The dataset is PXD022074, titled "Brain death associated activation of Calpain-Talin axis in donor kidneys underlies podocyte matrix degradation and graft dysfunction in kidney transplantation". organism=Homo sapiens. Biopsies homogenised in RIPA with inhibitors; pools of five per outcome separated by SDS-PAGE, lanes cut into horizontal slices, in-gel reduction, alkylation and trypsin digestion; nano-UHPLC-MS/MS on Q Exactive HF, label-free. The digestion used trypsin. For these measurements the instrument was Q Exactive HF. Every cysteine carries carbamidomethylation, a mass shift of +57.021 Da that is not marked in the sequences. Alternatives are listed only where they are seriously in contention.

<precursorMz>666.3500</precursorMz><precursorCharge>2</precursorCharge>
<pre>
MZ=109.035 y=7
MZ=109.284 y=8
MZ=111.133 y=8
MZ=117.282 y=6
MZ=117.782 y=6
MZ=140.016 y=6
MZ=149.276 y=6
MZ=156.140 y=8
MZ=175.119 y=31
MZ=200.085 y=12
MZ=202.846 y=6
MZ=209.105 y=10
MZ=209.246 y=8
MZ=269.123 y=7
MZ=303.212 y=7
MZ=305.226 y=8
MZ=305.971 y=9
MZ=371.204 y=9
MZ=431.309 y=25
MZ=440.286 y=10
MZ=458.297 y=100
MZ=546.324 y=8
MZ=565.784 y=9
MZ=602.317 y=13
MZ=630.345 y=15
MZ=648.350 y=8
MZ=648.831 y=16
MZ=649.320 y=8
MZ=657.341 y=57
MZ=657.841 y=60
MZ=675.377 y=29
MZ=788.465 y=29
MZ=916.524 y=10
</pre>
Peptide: QSAEQLEDKKR, very high, 99%
Formula: C54H94N18O21 | Monoisotopic mass: 1330.6841 Da | Mass error: +1.0 ppm | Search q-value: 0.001 | Source protein: Phosphoacetylglucosamine mutase (PGM3, O95394) | Protein positions: 389-399 | Species: Homo sapiens | Order not fixed by the main ion series: S2-E4, E7-D8
Identified fragments:
657.841	parent-NH3 2+
657.341	parent-H2O 2+
175.119	y1
675.377	y5
788.465	y6
431.309	y3
602.317	y10 2+
916.524	y7
269.123	b3-H2O
303.212	y2